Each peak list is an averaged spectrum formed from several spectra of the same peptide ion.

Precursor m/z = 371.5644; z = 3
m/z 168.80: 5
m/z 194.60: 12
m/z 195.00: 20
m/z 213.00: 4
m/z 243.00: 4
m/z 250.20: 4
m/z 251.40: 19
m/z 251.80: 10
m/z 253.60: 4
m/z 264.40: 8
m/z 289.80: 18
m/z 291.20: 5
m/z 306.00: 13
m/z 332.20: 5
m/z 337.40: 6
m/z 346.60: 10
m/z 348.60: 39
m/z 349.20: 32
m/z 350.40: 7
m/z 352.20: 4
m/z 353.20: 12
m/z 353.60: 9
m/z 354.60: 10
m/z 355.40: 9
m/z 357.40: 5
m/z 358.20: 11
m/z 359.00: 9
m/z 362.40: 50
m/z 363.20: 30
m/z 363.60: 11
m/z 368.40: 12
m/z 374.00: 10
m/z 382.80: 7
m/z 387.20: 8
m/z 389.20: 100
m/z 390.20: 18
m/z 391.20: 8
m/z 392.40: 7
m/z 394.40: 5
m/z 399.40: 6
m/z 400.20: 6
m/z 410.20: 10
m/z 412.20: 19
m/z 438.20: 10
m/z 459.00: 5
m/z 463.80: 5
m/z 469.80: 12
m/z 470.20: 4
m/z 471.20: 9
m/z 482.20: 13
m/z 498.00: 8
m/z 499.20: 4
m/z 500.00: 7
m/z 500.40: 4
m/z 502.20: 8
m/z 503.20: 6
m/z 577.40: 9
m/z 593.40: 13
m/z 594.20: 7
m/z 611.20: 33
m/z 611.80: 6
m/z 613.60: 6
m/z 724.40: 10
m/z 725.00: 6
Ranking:
- VRLELLVDR, 0.95
PTMs: none
Theoretical neutral mass: 1111.6713 Da
Matched intensity: 38%
Bonds covered: 4 of 8
Residues whose order the peaks leave open: V1-L5
What each peak is: 389.20 [y3], 195.00 [y3++], 502.20 [y4], 251.40 [y4++], 611.20 [b5], 306.00 [b5++], 724.40 [b6], 362.40 [b6++], 412.20 [b7++], 469.80 [b8++], 390.20 [y3 M+1]

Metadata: Biological source: Danio rerio. For these spectra the fragmentation method was CID. MS2 resolution: low (0.5 m/z tolerance).